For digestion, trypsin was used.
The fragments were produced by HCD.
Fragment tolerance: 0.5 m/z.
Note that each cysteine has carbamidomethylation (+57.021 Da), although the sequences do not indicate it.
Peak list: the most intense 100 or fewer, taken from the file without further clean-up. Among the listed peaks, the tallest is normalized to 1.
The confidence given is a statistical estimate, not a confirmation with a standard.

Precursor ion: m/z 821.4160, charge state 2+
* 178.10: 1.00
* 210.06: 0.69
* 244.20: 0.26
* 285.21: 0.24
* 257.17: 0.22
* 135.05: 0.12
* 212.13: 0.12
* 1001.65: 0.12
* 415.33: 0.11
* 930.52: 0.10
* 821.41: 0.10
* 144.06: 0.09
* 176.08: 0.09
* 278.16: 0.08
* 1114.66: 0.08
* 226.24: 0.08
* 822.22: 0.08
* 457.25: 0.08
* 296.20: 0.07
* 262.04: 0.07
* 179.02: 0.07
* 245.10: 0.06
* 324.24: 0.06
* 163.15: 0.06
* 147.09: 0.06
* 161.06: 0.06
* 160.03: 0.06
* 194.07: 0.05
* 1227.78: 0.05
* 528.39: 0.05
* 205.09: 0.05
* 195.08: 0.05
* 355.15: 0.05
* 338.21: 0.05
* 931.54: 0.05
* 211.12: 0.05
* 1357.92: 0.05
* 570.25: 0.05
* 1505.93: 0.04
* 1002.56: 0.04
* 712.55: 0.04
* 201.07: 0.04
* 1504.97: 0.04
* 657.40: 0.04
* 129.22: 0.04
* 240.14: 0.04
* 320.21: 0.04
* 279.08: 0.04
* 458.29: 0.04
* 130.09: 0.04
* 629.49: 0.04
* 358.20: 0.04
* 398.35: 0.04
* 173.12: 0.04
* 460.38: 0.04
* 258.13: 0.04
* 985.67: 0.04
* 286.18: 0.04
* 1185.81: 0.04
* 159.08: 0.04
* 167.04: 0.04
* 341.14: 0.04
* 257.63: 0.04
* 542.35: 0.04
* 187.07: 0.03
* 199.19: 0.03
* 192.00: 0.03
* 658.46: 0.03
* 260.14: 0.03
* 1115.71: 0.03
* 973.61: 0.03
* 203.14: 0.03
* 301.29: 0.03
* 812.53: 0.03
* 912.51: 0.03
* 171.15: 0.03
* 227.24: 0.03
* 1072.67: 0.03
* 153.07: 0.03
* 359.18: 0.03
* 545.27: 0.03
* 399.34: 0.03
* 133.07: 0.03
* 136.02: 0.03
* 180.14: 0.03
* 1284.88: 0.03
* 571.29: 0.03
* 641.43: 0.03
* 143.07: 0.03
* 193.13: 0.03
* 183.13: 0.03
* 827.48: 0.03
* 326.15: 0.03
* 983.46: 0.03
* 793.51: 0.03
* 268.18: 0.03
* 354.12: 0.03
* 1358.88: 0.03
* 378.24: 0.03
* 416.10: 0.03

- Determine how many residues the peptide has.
  Residues: 16.

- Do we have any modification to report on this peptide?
  None.

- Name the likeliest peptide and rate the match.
  HFGDLSSADAILGNPK
Est. probability: 99%

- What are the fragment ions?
  244.20 (y2), 285.21 (b2), 257.17 (a2), 1001.65 (b10), 415.33 (y4), 930.52 (b9), 1114.66 (b11), 226.24 (y2-H2O), 457.25 (b4), 324.24 (b3-H2O), 1227.78 (b12), 528.39 (y5), 931.54 (b9+i), 570.25 (b5), 1002.56 (b10+i), 712.55 (y7), 657.40 (b6), 129.22 (y1-H2O), 358.20 (y3), 398.35 (y4-NH3), 985.67 (y10), 1185.81 (y12), 542.35 (a5), 1115.71 (b11+i), 812.53 (precursor-H2O^2), 912.51 (b9-H2O), 1072.67 (y11), 641.43 (y6), 827.48 (y8), 983.46 (b10-H2O)

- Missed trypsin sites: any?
  Zero missed sites.

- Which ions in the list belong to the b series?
  b2, b4, b5, b6, b9, b10, b11 and b12.

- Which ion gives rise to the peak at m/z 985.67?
  Peak m/z 985.67 -> y10: the last 10 residues (SADAILGNPK), charge 1+.

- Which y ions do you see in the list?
  y2, y3, y4, y5, y6, y7, y8, y10, y11 and y12.